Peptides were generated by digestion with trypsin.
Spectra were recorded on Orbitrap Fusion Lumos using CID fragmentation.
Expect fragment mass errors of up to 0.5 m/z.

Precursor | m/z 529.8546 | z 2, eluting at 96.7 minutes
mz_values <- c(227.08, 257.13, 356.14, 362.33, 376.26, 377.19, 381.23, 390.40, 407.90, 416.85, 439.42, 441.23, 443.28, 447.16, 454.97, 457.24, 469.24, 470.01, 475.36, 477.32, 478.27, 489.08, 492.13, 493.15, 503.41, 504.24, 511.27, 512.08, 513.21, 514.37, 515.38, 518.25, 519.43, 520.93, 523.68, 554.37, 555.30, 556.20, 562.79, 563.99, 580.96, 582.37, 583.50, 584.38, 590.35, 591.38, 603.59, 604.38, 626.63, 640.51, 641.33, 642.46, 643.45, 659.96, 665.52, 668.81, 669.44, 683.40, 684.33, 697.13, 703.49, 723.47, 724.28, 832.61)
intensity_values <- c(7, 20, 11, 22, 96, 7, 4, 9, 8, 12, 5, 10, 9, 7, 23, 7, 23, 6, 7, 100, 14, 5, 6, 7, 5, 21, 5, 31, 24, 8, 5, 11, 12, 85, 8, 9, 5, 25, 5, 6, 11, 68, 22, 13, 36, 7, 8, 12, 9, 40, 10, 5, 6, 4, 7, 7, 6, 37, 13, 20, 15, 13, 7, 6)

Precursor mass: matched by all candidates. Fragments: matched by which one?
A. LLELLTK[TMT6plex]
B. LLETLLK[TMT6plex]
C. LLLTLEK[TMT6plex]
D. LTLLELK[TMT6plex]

Candidate A. Compare the matched b and y ions: 11 for A, 9 for B, 7 for C and 4 for D.

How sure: 90%
Runners-up: ILEIITK[TMT6plex], probability 5%
Fragment ions (first sequence): 376.26 y1, 477.32 y2, 590.35 y3, 703.49 y4, 832.61 y5, 416.85 y5++, 227.08 b2, 356.14 b3, 469.24 b4, 582.37 b5, 683.40 b6, 554.37 a5, 520.93 prec-H2O++, 377.19 y1 isotope, 478.27 y2 isotope, 583.50 b5 isotope, 591.38 y3 isotope, 684.33 b6 isotope